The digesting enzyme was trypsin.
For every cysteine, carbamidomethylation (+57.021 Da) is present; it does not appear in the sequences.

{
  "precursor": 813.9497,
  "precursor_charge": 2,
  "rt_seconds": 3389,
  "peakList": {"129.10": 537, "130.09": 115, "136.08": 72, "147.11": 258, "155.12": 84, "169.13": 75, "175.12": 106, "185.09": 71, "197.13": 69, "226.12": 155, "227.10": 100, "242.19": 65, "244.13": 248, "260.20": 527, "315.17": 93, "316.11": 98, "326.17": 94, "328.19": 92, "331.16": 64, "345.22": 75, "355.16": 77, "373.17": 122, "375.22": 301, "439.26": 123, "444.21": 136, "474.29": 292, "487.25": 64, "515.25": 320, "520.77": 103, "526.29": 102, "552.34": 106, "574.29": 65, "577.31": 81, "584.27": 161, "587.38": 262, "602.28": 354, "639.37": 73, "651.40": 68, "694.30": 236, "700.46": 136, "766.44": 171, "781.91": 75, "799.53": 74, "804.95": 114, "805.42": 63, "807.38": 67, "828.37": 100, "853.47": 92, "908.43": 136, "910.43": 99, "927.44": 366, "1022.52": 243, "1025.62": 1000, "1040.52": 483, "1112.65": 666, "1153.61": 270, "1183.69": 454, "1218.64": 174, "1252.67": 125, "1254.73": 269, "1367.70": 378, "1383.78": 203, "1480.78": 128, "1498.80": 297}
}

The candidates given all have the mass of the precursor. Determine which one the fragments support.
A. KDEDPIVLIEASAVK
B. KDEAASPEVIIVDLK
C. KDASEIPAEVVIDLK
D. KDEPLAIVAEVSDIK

Answer: B
Match counts for b and y ions: 7 for A, 27 for B, 13 for C and 11 for D.

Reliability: confident, 99%
Fragment matches:
y1	147.11
y2	260.20
y3	375.22
y4	474.29
y5	587.38
y6	700.46
y7	799.53
y9	1025.62
y10	1112.65
y11	1183.69
y12	1254.73
y13	1383.78
y14	1498.80
b2	244.13
b3	373.17
b4	444.21
b5	515.25
b6	602.28
b8	828.37
b9	927.44
b10	1040.52
b10++	520.77
b11	1153.61
b11++	577.31
b12	1252.67
b13	1367.70
b14	1480.78
y1-H2O	129.10
y1-NH3	130.09
y2-H2O	242.19
b2-H2O	226.12
b2-NH3	227.10
b3-H2O	355.16
b6-H2O	584.27
b10-H2O	1022.52
a5	487.25
a6	574.29
parent-H2O++	804.95
int. SP	185.09
int. DEA	316.11
int. PEV	326.17
int. IVD	328.19
int. PEVI	439.26
int. PEVII	552.34
int. PEVIIV	651.40